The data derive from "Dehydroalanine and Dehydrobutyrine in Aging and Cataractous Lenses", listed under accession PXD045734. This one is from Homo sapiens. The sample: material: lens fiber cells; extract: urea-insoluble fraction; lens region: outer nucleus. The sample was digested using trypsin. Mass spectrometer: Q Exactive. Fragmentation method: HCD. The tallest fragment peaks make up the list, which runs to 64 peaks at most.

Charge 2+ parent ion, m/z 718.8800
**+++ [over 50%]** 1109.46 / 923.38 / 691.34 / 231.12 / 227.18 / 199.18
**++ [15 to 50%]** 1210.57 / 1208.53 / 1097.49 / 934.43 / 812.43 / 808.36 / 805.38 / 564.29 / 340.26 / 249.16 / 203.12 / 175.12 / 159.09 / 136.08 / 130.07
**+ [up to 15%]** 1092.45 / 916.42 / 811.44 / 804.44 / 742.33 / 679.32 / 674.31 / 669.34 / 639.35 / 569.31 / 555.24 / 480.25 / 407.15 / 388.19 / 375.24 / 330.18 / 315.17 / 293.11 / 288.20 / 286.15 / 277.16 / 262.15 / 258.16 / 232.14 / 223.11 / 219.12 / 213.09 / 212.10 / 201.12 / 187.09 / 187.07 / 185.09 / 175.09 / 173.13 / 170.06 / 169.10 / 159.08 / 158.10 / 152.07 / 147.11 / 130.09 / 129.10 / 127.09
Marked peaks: y(1) +K = 147.11 | y(4) +FT(+27.99)G = 480.25 | y(6) +PN = 691.34 | y(7) +N = 805.38 | y(8) +E = 934.43 | y(9) +Y = 1097.49 | y(10) +L = 1210.57 | b(2) +II = 227.18 | b(3) +L = 340.26 | y(1)-H2O = 129.10 | y(1)-NH3 = 130.09 | y(3)-H2O = 315.17 | y(6)-NH3 = 674.31 | y(8)-H2O = 916.42 | a(2) = 199.18 | internal T(+27.99)G-CO = 159.08 | internal T(+27.99)G = 187.07 | internal NP = 212.10 | internal LY-CO = 249.16 | internal LY = 277.16 | internal YE = 293.11 | internal YEN = 407.15 | imm(Y) = 136.08
Ranked matches:
1) IILYENPNFT(+27.99)GK (confidence 85%)
Chemical formula: C67H101N15O20; Calculated mass: 1435.7347 Da; Explained intensity: 49%; Bond coverage: 7 of 11; Source protein: Beta-crystallin B2 (CRYBB2, P43320); Protein positions: 109-120; Taxon: Homo sapiens; Observed mass: 1435.745 Da; Order not shown by the fragments: P7-N8, F9-G11